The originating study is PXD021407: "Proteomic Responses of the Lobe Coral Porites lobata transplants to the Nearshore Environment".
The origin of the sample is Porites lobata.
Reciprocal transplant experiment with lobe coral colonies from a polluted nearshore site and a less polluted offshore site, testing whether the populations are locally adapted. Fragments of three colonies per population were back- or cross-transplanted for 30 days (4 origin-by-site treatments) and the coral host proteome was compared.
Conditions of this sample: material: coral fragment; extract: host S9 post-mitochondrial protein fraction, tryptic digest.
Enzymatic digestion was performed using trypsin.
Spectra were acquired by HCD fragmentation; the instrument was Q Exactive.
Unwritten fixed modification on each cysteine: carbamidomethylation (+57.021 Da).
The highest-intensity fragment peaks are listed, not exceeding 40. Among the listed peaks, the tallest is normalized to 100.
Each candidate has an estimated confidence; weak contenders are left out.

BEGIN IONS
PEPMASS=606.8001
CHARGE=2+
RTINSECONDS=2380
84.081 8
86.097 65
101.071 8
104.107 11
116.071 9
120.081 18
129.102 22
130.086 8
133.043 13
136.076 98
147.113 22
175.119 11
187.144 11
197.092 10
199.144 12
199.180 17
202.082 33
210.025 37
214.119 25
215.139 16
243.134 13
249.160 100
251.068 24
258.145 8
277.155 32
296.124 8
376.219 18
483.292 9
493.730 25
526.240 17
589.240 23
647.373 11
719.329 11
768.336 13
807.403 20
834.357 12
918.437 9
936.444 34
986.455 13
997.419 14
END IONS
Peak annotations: 147.113 [y1 +K], 376.219 [y3 +TQ], 647.373 [y6 +SAL], 807.403 [y7 +C], 936.444 [y8 +E], 277.155 [b2 +YL], 129.102 [y1-H2O], 130.086 [y1-NH3], 258.145 [y2-NH3], 918.437 [y8-H2O], 249.160 [a2], 187.144 [int(LT-CO)], 215.139 [int(LT)], 243.134 [int(LE)], 84.081 [imm K-NH3], 86.097 [imm L/I], 101.071 [imm Q], 133.043 [imm C(cam)], 136.076 [imm Y]
Proposed peptides:
  YLECSALTQK [firm]
Modified residues: only the fixed ones
Calculated mass: 1211.5856 Da
Precursor mass error: +0.0 ppm
Share of listed intensity explained: 59%
Backbone bonds with an ion: 5 of 9
Observed mass: 1211.586 Da
Order not fixed by the main ion series: Y1-L2, S5-L7, T8-Q9